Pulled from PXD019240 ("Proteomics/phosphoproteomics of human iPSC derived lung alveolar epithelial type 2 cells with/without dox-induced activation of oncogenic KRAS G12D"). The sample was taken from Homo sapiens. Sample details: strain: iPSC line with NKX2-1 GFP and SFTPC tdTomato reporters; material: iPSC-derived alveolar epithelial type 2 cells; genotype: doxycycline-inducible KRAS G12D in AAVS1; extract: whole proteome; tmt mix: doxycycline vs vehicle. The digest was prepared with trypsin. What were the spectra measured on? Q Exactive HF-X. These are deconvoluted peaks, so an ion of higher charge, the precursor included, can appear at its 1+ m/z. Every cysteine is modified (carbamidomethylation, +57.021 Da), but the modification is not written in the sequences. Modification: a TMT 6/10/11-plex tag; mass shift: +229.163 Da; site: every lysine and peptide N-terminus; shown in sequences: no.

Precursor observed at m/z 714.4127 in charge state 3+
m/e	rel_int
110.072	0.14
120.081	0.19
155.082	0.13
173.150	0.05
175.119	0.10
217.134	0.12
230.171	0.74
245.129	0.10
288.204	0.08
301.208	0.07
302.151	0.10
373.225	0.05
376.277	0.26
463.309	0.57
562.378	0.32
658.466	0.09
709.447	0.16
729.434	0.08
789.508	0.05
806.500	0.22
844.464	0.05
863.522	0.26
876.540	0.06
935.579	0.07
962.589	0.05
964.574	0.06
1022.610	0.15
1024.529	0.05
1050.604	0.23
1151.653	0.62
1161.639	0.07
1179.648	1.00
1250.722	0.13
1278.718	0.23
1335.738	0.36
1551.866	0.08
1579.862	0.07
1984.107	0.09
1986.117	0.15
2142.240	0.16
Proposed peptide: AKMSSSEVGPFVSK
Confidence in the match: near certain
Could also be: n/a
Modifications: only the fixed ones
Calculated mass: 2140.2171 Da
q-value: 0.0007
Measured neutral mass: 2140.216 Da
Order taken from the database: none
Peaks accounted for: F immonium 120.081 | internal GP 155.082 | internal PF-CO 217.134 | tag ion 230.171 | internal PF 245.129 | b1 301.208 | internal GPF 302.151 | y1 376.277 | y2 463.309 | y3 562.378 | b2 658.466 | y4 709.447 | b3 789.508 | y5 806.500 | y6 863.522 | b4 876.540 | y7 962.589 | a6 1022.610 | b6 1050.604 | a7 1151.653 | b7-H2O 1161.639 | b7 1179.648 | a8 1250.722 | b8 1278.718 | b9 1335.738 | a11 1551.866 | b11 1579.862